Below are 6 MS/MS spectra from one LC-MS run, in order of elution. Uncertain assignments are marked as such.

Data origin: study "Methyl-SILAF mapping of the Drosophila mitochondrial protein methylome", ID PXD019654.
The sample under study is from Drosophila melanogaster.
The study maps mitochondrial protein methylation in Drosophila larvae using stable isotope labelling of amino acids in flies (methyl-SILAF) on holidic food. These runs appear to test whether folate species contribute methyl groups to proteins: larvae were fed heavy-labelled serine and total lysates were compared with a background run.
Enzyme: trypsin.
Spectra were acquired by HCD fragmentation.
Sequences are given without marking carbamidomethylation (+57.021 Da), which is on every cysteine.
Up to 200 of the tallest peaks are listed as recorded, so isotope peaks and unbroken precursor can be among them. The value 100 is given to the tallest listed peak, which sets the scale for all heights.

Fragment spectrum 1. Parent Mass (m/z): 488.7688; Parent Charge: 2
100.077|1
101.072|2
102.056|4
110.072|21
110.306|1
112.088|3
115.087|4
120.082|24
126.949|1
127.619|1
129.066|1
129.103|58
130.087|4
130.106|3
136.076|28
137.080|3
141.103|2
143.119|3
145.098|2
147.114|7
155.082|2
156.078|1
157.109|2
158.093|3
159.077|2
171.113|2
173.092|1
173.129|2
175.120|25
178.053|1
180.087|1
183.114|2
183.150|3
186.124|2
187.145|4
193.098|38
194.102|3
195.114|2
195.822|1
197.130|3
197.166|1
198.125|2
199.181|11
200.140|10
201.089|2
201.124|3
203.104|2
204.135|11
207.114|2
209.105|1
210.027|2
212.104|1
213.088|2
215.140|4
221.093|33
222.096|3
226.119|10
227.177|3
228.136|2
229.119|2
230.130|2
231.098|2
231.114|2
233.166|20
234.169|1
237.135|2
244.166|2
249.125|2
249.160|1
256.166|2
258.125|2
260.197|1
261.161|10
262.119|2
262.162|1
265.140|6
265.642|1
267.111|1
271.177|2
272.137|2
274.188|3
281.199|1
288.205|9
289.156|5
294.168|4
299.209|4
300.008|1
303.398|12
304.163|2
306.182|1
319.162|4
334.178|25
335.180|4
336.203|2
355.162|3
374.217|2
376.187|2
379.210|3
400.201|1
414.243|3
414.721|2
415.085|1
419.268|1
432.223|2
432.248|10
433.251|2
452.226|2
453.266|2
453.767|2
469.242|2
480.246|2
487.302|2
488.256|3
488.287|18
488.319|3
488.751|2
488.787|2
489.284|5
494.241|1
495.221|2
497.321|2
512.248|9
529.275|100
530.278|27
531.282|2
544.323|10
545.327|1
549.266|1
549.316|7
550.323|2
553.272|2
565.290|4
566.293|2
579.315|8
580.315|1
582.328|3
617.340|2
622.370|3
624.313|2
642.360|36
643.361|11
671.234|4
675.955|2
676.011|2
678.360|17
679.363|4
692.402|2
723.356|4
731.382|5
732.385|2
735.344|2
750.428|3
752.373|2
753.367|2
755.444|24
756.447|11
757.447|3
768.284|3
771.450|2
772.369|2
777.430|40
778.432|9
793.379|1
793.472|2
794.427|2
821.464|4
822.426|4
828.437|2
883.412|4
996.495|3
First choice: GYIIPQER at M+1
Conf.: 99%
Mods: none
Share of listed intensity explained: 44%
Order not fixed by the main ion series: G1-Y2
Ion assignments:
ion	m/z
y1	175.12
y2	304.16
y3	432.22
y4	529.28
y4²⁺	265.14
y5	642.36
y6	755.44
b2	221.09
b3	334.18
y1-H2O	157.11
y1-NH3	158.09
y4-NH3	512.25
a2	193.10
a3	306.18
int. PQ-CO	198.13
int. II-CO	199.18
int. PQ	226.12
int. II	227.18
int. PQE	355.16
imm. Q	101.07
imm. E	102.06
imm. R-NH3	112.09
imm. Y	136.08
imm. Y 13C	137.08
a2 13C	194.10
b2 13C	222.10
y4²⁺ 13C	265.64
b3 13C	335.18
y4 13C	530.28
y4 13C2	531.28
y5 13C	643.36
y6 13C	756.45
y6 13C2	757.45

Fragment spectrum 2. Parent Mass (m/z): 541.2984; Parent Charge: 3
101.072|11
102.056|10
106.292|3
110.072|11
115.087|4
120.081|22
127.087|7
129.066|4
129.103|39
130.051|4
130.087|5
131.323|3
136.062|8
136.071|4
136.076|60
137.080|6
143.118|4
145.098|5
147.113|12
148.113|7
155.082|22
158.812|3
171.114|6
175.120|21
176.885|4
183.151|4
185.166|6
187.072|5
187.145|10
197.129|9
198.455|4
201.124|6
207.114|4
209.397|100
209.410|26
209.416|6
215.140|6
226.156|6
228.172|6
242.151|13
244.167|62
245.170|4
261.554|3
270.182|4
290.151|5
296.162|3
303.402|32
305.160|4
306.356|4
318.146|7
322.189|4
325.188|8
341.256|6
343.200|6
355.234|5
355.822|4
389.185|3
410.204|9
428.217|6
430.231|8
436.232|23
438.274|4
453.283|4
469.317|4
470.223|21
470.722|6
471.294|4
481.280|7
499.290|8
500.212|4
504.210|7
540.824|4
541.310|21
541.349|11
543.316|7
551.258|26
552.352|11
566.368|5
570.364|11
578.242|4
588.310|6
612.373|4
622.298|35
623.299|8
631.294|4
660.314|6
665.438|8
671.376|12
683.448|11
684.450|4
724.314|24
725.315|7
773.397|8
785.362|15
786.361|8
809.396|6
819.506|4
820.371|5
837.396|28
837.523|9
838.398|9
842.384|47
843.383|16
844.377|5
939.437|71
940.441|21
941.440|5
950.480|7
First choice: VKIQTIPGYAN[Deamidated]NFR
Conf.: 98%
Mods: deamidation on N11
Share of listed intensity explained: 43%
Order not fixed by the main ion series: V1-K2
Ion assignments:
ion	m/z
y1	175.12
y2	322.19
y3	436.23
y4	551.26
y5	622.30
y6	785.36
y7	842.38
y8	939.44
y8²⁺	470.22
b2	228.17
b3	341.26
b4	469.32
b5	570.36
b6	683.45
b8	837.52
y2-NH3	305.16
b4-H2O²⁺	226.16
b5-H2O	552.35
b6-H2O	665.44
b8-H2O	819.51
int. PGY	318.15
int. IQT-H2O	325.19
int. IQT	343.20
int. PGYA	389.19
int. KIQT	471.29
int. PGYAN[Deamidated]	504.21
imm. Q	101.07
imm. F	120.08
imm. Y	136.08
imm. Y 13C	137.08
y8²⁺ 13C	470.72
y5 13C	623.30
b6 13C	684.45
y6 13C	786.36
y7 13C	843.38
y8 13C	940.44
y8 13C2	941.44

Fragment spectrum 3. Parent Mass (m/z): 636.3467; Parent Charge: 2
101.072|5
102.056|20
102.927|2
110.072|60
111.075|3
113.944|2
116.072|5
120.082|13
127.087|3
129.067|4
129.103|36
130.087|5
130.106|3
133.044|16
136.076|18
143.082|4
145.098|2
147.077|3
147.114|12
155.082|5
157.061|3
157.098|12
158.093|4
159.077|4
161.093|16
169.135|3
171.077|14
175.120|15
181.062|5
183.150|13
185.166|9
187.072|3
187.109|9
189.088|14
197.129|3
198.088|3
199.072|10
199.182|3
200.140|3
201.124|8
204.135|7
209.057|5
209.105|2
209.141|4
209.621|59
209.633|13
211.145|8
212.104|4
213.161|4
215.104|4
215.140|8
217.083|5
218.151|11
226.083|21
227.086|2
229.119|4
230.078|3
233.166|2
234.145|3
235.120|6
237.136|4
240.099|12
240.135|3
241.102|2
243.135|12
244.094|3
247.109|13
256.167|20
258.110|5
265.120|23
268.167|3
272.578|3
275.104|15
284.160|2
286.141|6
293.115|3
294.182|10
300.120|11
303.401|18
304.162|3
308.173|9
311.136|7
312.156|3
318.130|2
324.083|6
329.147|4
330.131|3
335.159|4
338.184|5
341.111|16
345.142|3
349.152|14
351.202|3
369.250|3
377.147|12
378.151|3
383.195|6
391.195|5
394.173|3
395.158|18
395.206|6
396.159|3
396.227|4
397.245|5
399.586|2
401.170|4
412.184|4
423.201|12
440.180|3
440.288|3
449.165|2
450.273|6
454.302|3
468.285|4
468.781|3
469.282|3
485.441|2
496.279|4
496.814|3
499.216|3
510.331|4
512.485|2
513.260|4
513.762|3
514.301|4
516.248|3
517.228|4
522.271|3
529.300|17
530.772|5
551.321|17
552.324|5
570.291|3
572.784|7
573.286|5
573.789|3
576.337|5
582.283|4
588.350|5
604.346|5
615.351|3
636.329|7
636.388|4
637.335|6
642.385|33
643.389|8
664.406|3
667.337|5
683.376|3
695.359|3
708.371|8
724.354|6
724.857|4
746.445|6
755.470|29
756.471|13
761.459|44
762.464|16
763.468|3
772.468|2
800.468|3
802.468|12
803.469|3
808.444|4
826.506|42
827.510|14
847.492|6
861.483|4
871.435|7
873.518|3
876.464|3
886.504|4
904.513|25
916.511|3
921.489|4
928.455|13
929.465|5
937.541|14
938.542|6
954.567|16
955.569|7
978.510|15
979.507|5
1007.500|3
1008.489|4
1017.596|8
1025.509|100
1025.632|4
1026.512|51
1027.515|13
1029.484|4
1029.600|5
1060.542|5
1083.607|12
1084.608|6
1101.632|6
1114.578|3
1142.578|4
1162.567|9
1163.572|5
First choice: TSEQALLD[Dehydrated]TIAK
Conf.: 50%
Not ruled out: TSEQALLDT[Dehydrated]IAK (35%)
The peaks do not settle the modification site.
Ion assignments, taking the likeliest candidate:
ion	m/z
y1	147.11
y2	218.15
y5	529.30
y6	642.39
y7	755.47
y8	826.51
y9	954.57
y10	1083.61
b2	189.09
b3	318.13
b5	517.23
y1-H2O	129.10
y1-NH3	130.09
y2-H2O	200.14
y2-NH3	201.12
y9-NH3	937.54
b2-H2O	171.08
b3-H2O	300.12
b5-H2O	499.22
a2	161.09
imm. Q	101.07
imm. E	102.06
y1-H2O 13C	130.11
y6 13C	643.39
y7 13C	756.47
y8 13C	827.51
y9-NH3 13C	938.54
y9 13C	955.57
y10 13C	1084.61

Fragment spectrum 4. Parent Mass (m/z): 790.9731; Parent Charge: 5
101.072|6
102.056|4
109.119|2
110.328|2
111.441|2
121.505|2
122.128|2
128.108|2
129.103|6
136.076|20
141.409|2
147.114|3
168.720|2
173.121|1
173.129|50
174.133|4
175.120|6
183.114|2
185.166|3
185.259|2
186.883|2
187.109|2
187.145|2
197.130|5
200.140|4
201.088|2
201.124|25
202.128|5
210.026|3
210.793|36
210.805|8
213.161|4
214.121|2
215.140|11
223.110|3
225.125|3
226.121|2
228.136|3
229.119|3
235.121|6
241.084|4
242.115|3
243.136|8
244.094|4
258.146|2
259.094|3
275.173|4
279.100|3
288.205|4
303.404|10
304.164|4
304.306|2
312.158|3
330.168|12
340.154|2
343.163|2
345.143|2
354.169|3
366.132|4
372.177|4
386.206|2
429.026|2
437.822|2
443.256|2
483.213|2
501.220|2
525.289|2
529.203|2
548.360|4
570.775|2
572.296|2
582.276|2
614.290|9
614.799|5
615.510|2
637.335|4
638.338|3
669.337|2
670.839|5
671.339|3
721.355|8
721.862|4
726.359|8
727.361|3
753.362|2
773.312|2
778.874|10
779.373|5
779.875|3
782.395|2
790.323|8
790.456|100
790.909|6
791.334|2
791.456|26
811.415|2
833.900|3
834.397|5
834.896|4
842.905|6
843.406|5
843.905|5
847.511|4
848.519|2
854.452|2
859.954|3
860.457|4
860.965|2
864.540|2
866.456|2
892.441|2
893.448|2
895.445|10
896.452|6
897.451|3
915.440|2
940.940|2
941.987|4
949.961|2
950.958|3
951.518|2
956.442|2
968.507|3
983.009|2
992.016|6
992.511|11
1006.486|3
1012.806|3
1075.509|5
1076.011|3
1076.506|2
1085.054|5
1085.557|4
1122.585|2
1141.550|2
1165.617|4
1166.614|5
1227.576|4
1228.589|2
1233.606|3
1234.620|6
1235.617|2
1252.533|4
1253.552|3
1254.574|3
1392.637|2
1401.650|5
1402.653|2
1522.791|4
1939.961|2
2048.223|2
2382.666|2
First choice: TVELEEVDPHPQYTYSYDVQDTLSGDNKGHVEER at M+1
Conf.: 95%
Mods: none
Share of listed intensity explained: 36%
Order not fixed by the main ion series: T1-V2, E6-D8, P9-Y17, G25-D26, H30-E32
Ion assignments:
ion	m/z
y1	175.12
y2	304.16
y5	669.34
y6	726.36
y7	854.45
y8	968.51
y10²⁺	570.78
y11	1227.58
y11²⁺	614.29
y12²⁺	670.84
y13²⁺	721.36
y14²⁺	778.87
y15²⁺	842.91
y16²⁺	892.44
y17²⁺	949.96
b2	201.12
b3	330.17
b4	443.26
b5	572.30
b8	915.44
b28³⁺	1075.51
y15-H2O²⁺	833.90
y15-NH3²⁺	834.40
y17-H2O²⁺	940.94
y24-NH3²⁺	1392.64
b2-H2O	183.11
b3-H2O	312.16
b7-H2O	782.40
a2	173.13
int. LSG	258.15
int. DVQ	343.16
int. QDT	345.14
int. ELE-H2O	354.17
int. SYD	366.13
int. ELE	372.18
int. ELEE	501.22
imm. Q	101.07
imm. E	102.06
imm. Y	136.08
a2 13C	174.13
b2 13C	202.13
y12²⁺ 13C	671.34
y13²⁺ 13C	721.86
y6 13C	727.36
y14²⁺ 13C	779.37
y14²⁺ 13C2	779.88
y15-NH3²⁺ 13C	834.90
y15²⁺ 13C	843.41
y15²⁺ 13C2	843.91
y11 13C	1228.59

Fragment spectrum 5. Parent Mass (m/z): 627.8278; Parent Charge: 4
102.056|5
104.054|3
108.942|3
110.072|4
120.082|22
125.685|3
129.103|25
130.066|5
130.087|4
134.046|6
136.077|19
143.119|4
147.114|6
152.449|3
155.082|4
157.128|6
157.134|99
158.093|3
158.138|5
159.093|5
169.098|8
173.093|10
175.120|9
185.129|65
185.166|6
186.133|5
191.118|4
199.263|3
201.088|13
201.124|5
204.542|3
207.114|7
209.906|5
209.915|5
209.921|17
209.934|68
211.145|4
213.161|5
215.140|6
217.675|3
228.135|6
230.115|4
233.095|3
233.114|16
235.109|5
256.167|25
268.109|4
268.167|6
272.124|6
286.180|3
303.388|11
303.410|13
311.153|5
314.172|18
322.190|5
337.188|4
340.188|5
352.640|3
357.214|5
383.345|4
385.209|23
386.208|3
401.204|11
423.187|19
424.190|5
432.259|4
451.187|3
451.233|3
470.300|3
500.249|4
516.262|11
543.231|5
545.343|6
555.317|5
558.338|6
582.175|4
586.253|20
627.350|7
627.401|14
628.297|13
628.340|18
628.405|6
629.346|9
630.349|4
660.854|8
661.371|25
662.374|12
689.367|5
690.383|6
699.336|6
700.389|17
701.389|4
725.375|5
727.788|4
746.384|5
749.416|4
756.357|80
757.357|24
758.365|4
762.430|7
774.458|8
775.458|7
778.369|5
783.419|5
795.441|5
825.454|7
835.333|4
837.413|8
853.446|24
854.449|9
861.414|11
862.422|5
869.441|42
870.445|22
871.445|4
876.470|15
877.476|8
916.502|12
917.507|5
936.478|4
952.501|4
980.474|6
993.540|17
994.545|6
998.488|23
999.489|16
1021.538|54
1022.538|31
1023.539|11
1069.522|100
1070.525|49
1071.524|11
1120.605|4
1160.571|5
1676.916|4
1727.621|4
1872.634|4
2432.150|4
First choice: ERVMIATQEEMESAKLPLEFR at M+1
Conf.: 80%
Ion assignments:
ion	m/z
y1	175.12
y2	322.19
y3	451.23
y5	661.37
y6	774.46
y11²⁺	660.85
y12²⁺	725.38
b4	516.26
b6	700.39
y1-NH3	158.09
b7-H2O	783.42
a1	102.06
imm. M	104.05
imm. F	120.08
y5 13C	662.37
b6 13C	701.39
y6 13C	775.46

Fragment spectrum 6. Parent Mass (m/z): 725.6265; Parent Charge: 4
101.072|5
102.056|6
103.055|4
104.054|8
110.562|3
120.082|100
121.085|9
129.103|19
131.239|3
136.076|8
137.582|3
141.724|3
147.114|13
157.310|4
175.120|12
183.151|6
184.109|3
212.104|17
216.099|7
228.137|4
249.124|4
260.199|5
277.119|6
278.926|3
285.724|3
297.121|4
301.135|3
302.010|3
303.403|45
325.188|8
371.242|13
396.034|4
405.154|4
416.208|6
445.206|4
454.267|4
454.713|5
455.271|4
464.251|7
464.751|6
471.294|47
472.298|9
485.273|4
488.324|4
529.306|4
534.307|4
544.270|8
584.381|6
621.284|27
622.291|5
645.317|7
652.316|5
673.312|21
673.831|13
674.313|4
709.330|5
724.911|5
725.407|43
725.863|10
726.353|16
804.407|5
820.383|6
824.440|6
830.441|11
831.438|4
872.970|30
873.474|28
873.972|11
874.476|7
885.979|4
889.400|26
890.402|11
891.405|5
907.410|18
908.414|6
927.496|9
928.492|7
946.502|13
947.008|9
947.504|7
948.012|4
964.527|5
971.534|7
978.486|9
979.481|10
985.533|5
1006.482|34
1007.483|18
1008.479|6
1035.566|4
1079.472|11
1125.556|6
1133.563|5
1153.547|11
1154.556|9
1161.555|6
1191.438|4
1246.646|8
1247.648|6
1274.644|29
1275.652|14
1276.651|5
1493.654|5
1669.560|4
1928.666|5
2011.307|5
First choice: RMQQEFSVFPNSETVRDYVIPNLK at M+2
Conf.: 99%
Mods: none
Share of listed intensity explained: 59%
Order not fixed by the main ion series: R1-Q3, N11-V19, P21-N22
Ion assignments:
ion	m/z
y1	147.11
y2	260.20
y4	471.29
y5	584.38
y14²⁺	824.44
y15²⁺	872.97
y16²⁺	946.50
b3	416.21
b4	544.27
b5	673.31
b6	820.38
b7	907.41
b8	1006.48
b9	1153.55
y1-H2O	129.10
y4-NH3	454.27
b7-H2O	889.40
b7-H2O²⁺	445.21
b11-H2O²⁺	673.83
a5	645.32
a8	978.49
a9	1125.56
int. PN-CO	184.11
int. PN	212.10
int. NL	228.14
int. EF-CO	249.12
int. EF	277.12
int. IPN	325.19
imm. Q	101.07
imm. E	102.06
imm. M	104.05
imm. F	120.08
imm. Y	136.08
imm. F 13C	121.09
y4 13C	472.30
b5 13C	674.31
y15²⁺ 13C	873.47
y15²⁺ 13C2	873.97
y15²⁺ 13C3	874.48
b7-H2O 13C	890.40
b7-H2O 13C2	891.41
b7 13C	908.41
y16²⁺ 13C	947.01
y16²⁺ 13C2	947.50
y16²⁺ 13C3	948.01
a8 13C	979.48
b8 13C	1007.48
b8 13C2	1008.48
b9 13C	1154.56